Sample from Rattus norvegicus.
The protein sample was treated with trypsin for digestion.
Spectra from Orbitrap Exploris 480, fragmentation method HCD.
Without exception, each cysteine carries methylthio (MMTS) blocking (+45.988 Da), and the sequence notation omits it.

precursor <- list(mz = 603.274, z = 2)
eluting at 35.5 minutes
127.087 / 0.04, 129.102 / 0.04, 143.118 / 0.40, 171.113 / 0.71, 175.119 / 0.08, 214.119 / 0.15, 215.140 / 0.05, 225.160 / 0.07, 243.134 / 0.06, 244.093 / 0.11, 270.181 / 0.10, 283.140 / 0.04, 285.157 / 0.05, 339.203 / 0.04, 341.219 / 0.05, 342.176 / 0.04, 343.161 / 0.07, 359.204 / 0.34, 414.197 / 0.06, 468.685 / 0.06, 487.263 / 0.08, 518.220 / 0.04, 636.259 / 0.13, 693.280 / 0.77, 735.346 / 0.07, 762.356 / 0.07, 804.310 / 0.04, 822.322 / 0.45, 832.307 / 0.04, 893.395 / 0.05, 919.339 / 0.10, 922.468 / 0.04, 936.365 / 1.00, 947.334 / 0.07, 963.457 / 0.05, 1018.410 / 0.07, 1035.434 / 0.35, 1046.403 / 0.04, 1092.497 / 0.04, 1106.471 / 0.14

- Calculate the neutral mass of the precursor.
  From (m/z − 1.00728) × 2 we get 1204.533 Da.

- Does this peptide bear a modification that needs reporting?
  No.

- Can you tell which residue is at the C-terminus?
  Arginine (R)

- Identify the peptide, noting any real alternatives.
  VAVNEGCQPSR (confidence 0.99)

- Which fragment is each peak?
  a2	143.118
b2	171.113
y1	175.119
internal VN	214.119
internal NE	244.093
b3	270.181
internal AVN	285.157
y3-NH3	342.176
internal VNE	343.161
y3	359.204
internal AVNE	414.197
y8++	468.685
y4	487.263
y9++	518.220
y5	636.259
y6	693.280
y7-H2O	804.310
y7	822.322
y8-NH3	919.339
y8	936.365
y9-NH3	1018.410
y9	1035.434
y10	1106.471

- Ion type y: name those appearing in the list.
  y1, y3, y4, y5, y6, y7, y8, y9 and y10.

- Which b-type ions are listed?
  b2 and b3.

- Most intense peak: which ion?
  m/z 936.365 represents y8, namely the last 8 residues (NEGCQPSR), charge 1+.

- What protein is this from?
  Filamin B (Flnb, A0A0G2JXT8), residues 1320 to 1330.